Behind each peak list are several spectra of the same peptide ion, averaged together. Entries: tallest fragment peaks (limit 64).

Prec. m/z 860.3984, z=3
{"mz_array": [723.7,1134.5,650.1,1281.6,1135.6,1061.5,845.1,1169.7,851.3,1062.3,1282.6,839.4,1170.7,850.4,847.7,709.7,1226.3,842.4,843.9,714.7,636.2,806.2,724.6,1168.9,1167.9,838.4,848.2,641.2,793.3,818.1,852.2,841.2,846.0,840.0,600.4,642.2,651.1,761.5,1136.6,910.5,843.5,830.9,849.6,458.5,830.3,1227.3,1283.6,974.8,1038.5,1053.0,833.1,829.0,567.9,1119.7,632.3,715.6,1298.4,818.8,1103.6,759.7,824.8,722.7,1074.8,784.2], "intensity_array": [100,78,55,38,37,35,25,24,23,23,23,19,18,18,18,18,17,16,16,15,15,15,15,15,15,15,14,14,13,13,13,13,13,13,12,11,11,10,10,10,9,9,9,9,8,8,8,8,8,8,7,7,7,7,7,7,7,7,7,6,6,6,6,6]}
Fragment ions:
567.9	y9^2
632.3	y5
650.1	b10^2 or b15^3
723.7	b11^2
759.7	y12^2
761.5	y6
839.4	y13^2
974.8	b15^2
1038.5	b16^2
1061.5	y16^2
1134.5	y9
1135.6	y9 13C
1167.9	b18^2
1169.7	y18^2
1226.3	y19^2
1281.6	y10
1282.6	y10 13C
1298.4	b10
Sequences that fit:
#1 KITDC[+57.0215]FHC[+57.0215]HVFPYLEQEEAR (0.99)
Mods: carbamidomethylation on C5 and carbamidomethylation on C8 | Monoisotopic mass: 2578.1733 Da | Matched intensity: 47% | Backbone bonds with an ion: 11 of 19 | Order not shown by the fragments: T3-D4, C5-H7, H9-V10, P12-L14, A19-R20

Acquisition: The sample under study is from Rattus norvegicus. Spectra were acquired by CID fragmentation. The fragment scans are low resolution (about ±0.5 m/z).